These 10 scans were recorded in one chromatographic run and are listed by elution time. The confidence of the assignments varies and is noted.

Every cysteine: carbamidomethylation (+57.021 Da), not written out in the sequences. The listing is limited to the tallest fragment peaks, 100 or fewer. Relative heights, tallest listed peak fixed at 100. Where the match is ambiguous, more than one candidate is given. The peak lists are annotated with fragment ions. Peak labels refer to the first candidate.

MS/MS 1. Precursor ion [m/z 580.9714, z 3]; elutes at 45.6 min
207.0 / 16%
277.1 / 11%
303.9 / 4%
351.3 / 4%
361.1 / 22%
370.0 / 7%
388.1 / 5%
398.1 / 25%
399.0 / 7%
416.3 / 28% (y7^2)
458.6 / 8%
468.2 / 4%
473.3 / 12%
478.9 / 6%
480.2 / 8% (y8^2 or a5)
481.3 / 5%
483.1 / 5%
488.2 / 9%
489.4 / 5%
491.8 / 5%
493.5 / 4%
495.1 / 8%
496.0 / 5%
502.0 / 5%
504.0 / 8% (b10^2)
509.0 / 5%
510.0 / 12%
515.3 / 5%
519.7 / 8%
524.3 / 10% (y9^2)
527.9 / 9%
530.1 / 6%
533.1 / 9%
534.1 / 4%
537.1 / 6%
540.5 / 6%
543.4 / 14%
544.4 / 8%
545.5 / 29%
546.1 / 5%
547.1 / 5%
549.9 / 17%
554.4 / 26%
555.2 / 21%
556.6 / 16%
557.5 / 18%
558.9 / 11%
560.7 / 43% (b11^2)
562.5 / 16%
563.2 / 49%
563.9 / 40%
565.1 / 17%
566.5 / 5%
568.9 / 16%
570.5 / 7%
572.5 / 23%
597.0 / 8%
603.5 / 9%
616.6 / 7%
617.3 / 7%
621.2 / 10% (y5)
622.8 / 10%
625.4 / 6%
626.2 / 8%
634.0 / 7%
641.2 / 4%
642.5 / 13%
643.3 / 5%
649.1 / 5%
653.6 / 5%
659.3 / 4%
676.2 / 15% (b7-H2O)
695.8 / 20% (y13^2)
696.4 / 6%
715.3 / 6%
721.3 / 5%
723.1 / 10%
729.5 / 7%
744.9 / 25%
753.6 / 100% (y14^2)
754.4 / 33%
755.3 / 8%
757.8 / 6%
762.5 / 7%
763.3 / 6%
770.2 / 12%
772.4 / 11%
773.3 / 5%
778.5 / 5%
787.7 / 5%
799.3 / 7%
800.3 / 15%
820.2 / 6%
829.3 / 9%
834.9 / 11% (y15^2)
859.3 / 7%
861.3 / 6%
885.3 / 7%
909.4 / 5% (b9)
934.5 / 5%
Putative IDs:
  AYDGTDASKPIYVAIR via the M+1 peak: high
Elemental formula: C78H122N20O25 | Calculated monoisotopic mass: 1738.8890 Da | Order not shown by the fragments: G4-A7, S8-K9, Y12-R16

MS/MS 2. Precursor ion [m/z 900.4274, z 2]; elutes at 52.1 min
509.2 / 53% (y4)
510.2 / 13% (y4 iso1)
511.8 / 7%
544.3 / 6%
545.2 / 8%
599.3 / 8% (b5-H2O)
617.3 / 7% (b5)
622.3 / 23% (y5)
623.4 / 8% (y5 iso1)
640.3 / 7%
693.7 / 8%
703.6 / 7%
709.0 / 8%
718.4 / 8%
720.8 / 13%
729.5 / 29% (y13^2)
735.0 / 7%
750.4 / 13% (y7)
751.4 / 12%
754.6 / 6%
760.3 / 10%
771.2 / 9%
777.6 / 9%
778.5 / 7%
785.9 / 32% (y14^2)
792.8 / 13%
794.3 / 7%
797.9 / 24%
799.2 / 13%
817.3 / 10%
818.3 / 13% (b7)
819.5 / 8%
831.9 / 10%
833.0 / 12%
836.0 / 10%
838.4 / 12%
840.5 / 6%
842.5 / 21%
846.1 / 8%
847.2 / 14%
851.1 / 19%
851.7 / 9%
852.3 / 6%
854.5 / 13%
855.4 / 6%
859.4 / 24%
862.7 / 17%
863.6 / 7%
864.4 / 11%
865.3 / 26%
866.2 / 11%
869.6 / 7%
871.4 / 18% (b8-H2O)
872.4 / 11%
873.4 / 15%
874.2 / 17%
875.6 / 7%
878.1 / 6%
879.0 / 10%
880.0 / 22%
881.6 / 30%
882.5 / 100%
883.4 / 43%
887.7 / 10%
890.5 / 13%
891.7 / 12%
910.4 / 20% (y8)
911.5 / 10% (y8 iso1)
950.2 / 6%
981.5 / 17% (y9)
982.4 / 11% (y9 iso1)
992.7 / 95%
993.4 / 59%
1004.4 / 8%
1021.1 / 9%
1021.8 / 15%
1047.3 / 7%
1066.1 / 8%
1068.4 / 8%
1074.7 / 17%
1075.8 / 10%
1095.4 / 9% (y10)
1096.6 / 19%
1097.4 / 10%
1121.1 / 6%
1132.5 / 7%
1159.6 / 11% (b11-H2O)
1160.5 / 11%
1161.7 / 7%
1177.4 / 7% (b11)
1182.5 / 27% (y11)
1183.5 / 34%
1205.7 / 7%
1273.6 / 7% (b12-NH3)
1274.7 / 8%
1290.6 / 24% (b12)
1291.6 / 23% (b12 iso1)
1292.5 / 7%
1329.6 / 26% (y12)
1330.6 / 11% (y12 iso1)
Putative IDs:
  EVLQFSNACGAICTTK via the M+1 peak: high
Elemental formula: C75H123N21O26S2 | Calculated monoisotopic mass: 1797.8390 Da | Order not shown by the fragments: E1-V2, G10-A11, C13-K16

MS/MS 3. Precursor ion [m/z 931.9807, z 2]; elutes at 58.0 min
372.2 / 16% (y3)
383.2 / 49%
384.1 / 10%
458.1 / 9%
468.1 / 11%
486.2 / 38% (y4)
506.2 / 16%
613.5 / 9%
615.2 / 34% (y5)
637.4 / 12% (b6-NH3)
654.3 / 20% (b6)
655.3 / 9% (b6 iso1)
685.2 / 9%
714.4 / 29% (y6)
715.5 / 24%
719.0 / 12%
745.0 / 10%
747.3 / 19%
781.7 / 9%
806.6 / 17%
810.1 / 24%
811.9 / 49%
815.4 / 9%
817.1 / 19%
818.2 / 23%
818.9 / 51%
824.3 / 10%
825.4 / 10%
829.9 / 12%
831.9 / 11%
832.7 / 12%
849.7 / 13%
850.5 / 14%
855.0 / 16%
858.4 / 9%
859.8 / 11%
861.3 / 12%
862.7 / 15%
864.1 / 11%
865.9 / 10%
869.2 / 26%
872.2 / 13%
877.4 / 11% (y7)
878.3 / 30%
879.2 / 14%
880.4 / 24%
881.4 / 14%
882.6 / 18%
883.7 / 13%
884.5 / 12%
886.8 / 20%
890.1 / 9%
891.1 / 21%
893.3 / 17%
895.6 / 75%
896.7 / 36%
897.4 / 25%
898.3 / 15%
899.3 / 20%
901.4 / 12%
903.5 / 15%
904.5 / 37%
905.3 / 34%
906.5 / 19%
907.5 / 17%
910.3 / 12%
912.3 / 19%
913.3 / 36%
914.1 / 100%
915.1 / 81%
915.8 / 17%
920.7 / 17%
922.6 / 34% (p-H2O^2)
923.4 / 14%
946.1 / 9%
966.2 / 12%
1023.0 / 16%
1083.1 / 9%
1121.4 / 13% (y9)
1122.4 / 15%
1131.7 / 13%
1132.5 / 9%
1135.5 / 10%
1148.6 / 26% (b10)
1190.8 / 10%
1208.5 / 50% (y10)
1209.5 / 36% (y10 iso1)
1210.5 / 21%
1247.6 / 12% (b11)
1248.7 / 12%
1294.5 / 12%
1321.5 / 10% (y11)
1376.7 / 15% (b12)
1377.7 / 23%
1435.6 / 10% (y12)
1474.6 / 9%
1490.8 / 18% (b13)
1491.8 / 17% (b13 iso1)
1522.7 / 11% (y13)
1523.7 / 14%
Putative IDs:
  IILSNLSDEYVENPQK via the M+1 peak: high
Elemental formula: C82H132N20O29 | Calculated monoisotopic mass: 1860.9469 Da | Order not shown by the fragments: D8-E9, P14-K16

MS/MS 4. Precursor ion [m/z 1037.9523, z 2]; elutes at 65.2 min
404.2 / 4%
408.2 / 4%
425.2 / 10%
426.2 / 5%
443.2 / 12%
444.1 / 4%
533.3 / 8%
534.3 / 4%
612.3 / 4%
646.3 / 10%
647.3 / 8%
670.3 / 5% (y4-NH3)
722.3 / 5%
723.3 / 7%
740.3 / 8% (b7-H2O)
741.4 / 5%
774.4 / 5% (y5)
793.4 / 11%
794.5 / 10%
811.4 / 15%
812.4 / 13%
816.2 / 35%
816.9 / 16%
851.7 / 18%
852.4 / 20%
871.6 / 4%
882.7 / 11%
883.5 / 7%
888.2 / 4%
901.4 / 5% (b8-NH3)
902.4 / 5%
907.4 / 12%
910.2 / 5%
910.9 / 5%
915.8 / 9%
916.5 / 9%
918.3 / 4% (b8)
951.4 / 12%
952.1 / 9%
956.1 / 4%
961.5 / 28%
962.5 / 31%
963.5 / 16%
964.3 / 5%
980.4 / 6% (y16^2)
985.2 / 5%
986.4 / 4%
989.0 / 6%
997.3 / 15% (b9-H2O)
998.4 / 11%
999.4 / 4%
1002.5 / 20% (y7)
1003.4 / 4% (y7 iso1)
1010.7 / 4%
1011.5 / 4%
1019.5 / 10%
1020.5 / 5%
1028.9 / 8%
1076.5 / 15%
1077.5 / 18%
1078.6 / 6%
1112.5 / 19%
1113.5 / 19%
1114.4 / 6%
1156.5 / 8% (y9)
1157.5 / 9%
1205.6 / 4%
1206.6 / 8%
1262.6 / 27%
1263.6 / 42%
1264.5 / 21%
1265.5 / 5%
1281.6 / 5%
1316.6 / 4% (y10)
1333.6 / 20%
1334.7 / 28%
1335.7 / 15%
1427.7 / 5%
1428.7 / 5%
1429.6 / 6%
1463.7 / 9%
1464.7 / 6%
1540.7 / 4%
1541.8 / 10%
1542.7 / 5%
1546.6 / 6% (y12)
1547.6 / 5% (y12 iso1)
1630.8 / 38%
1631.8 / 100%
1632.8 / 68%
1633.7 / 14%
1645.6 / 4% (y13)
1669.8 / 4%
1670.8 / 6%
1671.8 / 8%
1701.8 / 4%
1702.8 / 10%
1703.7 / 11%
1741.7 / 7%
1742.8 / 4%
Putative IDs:
  NSQVVDDCPGDLSYWYR via the M+1 peak: low

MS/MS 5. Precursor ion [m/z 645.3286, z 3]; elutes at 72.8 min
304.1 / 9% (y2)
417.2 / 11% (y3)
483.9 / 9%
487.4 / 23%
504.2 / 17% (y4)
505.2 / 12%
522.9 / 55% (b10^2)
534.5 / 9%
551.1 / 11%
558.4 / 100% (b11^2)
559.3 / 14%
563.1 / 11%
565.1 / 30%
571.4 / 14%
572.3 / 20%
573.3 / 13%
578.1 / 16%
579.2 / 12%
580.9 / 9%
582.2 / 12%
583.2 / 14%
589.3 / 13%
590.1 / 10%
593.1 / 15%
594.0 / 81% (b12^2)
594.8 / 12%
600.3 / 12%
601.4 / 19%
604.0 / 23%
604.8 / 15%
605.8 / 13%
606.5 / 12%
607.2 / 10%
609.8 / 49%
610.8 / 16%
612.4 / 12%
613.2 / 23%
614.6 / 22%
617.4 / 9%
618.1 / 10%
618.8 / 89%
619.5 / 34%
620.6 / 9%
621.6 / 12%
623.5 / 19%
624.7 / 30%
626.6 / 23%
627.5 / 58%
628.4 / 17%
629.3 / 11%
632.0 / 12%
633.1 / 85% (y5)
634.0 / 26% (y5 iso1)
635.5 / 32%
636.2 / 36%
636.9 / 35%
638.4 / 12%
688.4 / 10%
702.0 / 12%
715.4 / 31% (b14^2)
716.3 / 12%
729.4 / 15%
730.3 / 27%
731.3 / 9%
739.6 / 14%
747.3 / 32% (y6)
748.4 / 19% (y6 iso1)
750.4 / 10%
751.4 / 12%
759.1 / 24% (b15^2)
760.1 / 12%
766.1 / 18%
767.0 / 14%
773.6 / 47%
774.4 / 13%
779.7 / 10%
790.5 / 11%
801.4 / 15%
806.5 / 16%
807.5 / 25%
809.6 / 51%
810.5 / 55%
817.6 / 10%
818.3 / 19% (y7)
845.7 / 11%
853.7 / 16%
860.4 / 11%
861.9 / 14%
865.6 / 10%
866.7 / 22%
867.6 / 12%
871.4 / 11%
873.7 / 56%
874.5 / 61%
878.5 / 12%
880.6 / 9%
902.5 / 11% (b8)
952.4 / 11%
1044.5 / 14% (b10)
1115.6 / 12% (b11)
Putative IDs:
  FPTLQSDIAAAANESLER via the M+1 peak: fairly high
Elemental formula: C83H133N23O30 | Calculated monoisotopic mass: 1931.9589 Da | Order not shown by the fragments: F1-I8, E17-R18

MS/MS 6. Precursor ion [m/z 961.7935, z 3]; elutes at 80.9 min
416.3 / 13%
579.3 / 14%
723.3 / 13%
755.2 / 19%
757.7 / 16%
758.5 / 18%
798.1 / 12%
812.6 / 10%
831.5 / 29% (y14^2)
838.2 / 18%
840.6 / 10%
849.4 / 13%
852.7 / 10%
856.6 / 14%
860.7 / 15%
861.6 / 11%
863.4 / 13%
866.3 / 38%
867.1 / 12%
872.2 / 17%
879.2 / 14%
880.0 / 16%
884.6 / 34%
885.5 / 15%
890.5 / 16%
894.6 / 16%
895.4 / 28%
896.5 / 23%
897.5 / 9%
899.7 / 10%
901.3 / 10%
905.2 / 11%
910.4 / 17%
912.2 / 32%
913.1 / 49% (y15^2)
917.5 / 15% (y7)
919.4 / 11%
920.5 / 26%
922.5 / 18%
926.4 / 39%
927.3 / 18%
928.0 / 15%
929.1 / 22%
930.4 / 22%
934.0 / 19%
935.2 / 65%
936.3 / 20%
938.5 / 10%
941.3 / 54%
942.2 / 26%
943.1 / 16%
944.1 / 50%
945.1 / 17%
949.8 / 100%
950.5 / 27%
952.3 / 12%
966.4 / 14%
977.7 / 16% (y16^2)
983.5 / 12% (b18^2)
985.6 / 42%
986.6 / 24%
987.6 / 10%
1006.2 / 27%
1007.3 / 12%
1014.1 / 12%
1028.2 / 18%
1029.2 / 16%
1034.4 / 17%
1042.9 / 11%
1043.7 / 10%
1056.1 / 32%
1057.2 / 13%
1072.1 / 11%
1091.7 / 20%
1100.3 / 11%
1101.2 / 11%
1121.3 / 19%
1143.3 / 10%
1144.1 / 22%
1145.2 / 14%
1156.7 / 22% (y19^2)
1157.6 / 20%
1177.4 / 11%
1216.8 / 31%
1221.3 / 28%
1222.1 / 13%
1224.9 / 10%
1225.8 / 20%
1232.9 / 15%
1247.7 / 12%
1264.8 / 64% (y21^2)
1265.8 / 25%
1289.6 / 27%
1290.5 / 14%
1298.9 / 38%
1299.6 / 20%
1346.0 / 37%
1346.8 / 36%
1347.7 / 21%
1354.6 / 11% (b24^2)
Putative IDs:
  IGALSEMNLEYFPIDSQGFITDHER via the M+1 peak: low

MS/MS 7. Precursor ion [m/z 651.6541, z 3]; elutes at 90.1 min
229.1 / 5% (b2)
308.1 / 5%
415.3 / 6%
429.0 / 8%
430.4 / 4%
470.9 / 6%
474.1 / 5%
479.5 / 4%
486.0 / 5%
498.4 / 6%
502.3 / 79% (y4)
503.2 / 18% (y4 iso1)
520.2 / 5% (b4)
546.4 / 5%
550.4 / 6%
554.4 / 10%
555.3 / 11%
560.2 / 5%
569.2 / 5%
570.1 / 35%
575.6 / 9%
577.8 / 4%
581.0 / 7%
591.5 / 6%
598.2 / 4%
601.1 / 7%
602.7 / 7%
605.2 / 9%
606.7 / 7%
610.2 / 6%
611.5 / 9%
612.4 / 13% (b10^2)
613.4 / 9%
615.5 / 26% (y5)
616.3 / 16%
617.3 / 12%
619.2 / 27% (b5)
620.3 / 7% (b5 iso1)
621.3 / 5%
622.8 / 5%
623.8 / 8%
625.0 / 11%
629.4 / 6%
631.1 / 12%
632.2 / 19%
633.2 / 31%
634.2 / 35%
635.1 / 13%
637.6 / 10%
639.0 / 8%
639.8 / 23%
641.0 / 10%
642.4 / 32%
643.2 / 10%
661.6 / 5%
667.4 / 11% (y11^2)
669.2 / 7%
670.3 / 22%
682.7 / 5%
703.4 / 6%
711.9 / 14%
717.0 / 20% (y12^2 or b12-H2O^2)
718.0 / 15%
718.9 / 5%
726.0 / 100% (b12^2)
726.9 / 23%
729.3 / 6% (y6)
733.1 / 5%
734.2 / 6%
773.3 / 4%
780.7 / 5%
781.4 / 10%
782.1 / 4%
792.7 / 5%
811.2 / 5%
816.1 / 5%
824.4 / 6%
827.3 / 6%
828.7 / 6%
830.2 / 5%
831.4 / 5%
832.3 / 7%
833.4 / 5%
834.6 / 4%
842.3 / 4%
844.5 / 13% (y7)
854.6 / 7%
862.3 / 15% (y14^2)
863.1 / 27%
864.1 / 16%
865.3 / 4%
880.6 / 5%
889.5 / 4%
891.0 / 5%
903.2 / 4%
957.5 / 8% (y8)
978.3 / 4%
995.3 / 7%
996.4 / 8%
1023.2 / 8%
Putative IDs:
  DLYQVNMMLDNLPVMR via the M+1 peak: high
Elemental formula: C84H138N22O25S3 | Calculated monoisotopic mass: 1950.9366 Da | Order not shown by the fragments: D1-L2, Y3-Q4, N6-M8, P13-R16

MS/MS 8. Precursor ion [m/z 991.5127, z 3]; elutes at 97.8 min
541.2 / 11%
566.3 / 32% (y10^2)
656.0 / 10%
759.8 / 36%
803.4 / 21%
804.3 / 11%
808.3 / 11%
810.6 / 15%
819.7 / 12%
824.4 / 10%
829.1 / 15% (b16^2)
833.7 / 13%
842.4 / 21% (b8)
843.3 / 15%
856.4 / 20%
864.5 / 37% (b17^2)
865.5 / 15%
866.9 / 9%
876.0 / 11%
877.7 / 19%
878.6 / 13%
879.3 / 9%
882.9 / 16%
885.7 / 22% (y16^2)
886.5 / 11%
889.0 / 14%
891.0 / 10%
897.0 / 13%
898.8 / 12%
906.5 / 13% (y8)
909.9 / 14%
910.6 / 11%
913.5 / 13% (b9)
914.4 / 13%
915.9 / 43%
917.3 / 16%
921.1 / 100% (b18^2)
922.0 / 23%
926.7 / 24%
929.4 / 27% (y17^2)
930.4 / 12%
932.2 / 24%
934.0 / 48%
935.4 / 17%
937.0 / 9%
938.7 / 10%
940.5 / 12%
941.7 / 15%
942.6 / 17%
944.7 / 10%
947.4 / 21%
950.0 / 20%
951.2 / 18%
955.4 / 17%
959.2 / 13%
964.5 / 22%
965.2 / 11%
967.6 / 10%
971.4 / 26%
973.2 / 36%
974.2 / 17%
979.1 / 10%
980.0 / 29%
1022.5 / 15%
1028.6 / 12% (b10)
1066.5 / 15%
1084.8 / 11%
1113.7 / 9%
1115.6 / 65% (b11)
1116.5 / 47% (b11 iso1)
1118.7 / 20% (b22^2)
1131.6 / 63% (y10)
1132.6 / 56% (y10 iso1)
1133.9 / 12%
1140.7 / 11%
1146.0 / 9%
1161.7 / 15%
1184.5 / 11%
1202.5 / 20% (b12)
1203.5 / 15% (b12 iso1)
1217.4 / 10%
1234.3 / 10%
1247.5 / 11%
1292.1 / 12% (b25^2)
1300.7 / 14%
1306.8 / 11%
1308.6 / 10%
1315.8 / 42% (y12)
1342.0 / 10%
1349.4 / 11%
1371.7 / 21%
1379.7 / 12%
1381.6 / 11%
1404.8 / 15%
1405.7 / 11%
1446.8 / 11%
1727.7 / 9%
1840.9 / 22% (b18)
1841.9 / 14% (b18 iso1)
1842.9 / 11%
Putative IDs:
  VSQLLSDVADSSPDLEALPQGLSM[Oxidation]LLEK via the M+1 peak: fairly high
Elemental formula: C128H215N31O47S | Calculated monoisotopic mass: 2970.5107 Da | Order not shown by the fragments: V1-V8, P13-E16, P19-Q20, G21-L22, S23-L25, L26-K28

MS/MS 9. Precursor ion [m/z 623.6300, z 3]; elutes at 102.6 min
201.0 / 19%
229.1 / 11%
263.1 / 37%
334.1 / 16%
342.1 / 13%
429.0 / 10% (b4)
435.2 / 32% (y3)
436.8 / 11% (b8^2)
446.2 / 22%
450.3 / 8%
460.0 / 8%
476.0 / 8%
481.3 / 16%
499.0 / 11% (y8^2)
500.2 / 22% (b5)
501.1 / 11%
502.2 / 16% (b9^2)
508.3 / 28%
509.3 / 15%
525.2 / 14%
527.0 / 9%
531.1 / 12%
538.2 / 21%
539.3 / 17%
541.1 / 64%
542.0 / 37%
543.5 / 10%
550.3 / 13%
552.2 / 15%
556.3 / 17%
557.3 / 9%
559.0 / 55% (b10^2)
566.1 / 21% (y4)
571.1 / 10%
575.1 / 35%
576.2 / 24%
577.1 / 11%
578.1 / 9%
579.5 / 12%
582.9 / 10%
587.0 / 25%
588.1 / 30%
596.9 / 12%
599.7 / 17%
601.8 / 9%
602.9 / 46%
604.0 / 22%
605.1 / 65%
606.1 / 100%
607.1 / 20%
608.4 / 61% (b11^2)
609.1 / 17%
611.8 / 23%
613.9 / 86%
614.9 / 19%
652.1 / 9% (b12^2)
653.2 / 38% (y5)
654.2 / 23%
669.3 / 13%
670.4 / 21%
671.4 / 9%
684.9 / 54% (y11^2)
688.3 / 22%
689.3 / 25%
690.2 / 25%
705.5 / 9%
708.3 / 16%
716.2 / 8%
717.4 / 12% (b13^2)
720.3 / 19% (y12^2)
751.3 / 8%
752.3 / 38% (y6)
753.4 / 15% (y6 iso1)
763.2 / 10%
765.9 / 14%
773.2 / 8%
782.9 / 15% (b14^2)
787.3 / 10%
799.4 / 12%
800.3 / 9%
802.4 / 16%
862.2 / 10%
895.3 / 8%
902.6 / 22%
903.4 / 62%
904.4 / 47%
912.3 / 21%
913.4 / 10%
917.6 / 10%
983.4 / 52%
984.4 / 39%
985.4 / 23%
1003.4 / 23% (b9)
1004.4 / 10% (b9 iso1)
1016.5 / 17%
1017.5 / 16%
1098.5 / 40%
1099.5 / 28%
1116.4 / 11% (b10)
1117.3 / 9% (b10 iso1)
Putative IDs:
  ADLEAPFQMLVSMMER via the M+1 peak: fairly high
Elemental formula: C80H130N20O25S3 | Calculated monoisotopic mass: 1866.8678 Da | Order not shown by the fragments: A1-E4, P6-Q8, E15-R16

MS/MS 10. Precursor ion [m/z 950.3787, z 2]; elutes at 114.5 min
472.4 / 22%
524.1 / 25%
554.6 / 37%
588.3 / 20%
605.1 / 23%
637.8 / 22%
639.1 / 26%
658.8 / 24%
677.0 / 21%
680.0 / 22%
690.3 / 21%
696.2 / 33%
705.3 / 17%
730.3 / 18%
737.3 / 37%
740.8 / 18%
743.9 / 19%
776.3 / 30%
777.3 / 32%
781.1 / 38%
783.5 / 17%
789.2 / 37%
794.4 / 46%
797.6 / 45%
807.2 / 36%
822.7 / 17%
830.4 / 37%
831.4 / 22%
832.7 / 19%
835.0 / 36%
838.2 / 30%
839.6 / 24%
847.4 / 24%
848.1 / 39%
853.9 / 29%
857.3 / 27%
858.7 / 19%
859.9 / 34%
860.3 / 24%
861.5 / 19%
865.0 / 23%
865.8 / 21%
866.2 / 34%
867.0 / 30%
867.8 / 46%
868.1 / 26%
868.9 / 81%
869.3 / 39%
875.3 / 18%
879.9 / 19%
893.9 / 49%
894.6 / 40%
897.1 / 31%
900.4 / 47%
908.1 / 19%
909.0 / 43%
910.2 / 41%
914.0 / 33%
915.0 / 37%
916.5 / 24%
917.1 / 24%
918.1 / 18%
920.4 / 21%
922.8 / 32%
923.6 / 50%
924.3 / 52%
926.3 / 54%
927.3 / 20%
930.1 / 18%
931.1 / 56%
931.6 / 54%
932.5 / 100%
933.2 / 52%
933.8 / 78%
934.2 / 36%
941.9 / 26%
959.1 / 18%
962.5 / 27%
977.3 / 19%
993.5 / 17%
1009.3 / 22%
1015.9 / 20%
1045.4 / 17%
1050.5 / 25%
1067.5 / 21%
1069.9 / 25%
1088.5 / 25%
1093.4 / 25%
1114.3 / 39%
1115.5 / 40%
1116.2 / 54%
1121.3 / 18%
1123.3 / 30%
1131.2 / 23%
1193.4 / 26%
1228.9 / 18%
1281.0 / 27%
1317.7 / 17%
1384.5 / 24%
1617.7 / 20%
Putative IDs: no reliable match

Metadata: Proteins were digested with trypsin. Method used for fragmentation: CID. MS2 resolution: low (0.5 m/z tolerance).